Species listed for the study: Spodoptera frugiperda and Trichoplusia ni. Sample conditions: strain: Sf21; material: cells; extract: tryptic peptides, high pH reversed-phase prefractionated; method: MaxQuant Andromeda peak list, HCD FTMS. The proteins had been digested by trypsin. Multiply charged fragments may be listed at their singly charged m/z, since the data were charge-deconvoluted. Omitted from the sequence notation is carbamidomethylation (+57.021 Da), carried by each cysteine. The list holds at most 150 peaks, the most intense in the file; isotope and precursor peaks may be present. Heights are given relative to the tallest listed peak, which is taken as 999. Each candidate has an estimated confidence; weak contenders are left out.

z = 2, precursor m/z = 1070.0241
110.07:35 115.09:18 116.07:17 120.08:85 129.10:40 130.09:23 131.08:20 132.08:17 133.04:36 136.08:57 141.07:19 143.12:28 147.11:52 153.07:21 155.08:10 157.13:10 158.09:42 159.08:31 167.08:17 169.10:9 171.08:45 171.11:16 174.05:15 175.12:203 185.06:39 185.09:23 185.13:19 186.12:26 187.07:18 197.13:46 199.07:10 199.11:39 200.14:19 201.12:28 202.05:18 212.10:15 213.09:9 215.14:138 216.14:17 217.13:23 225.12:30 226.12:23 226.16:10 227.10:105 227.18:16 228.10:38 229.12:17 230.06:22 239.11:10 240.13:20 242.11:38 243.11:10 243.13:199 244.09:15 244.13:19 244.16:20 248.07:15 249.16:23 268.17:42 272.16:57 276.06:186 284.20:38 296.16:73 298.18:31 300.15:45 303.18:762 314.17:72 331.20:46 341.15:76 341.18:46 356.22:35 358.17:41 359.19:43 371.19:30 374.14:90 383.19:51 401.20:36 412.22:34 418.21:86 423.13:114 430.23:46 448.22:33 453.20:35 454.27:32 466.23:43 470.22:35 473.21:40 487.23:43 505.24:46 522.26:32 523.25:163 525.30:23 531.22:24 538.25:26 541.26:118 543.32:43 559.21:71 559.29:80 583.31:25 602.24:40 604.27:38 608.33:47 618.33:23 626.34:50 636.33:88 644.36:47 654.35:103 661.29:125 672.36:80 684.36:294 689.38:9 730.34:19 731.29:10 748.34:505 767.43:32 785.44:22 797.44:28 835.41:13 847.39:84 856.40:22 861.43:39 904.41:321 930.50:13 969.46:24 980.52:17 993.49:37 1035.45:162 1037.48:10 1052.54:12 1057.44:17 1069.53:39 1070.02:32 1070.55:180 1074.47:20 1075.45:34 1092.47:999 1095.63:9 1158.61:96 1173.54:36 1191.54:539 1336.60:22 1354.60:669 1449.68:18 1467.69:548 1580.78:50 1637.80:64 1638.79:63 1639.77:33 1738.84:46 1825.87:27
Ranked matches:
1. ELASTGILYVGMGVSGGEDGAR [almost certain]
Modified residues: none; Molecular formula: C90H147N25O33S; Monoisotopic mass: 2138.0314 Da; Matched intensity: 60%; Bonds covered: 17 of 21; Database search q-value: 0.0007; Observed mass: 2138.034 Da; Order not shown by the fragments: E1-L2, V14-S15, G17-E18, G20-A21
Annotated peaks: 175.12 y1, 303.18 y3, 418.21 y4, 604.27 y6, 661.29 y7, 847.39 y9, 904.41 y10, 1035.45 y11, 1092.47 y12, 1191.54 y13, 1354.60 y14, 1467.69 y15, 1580.78 y16, 1637.80 y17, 1738.84 y18, 1825.87 y19, 243.13 b2, 314.17 b3, 401.20 b4, 672.36 b7, 785.44 b8, 158.09 y1-NH3, 731.29 y8-NH3, 1074.47 y12-H2O, 1075.45 y12-NH3, 1173.54 y13-H2O, 1336.60 y14-H2O, 1449.68 y15-H2O, 225.12 b2-H2O, 296.16 b3-H2O, 383.19 b4-H2O, 541.26 b6-H2O, 654.35 b7-H2O, 767.43 b8-H2O, 930.50 b9-H2O, 215.14 a2, 644.36 a7, 1070.02 prec(2+), 131.08 internal AS-CO, 141.07 internal AS-H2O, 143.12 internal GI-CO, 157.13 internal LA-CO, 159.08 internal AS, 171.11 internal GI, 185.13 internal LA, 187.07 internal GE, 226.12 internal GVS-H2O, 227.18 internal IL, 244.09 internal GGE, 244.13 internal GVS, 272.16 internal LAS, 284.20 internal GIL, 359.19 internal STGI, 136.08 imm Y, 216.14 a2 13C, 1638.79 y17 13C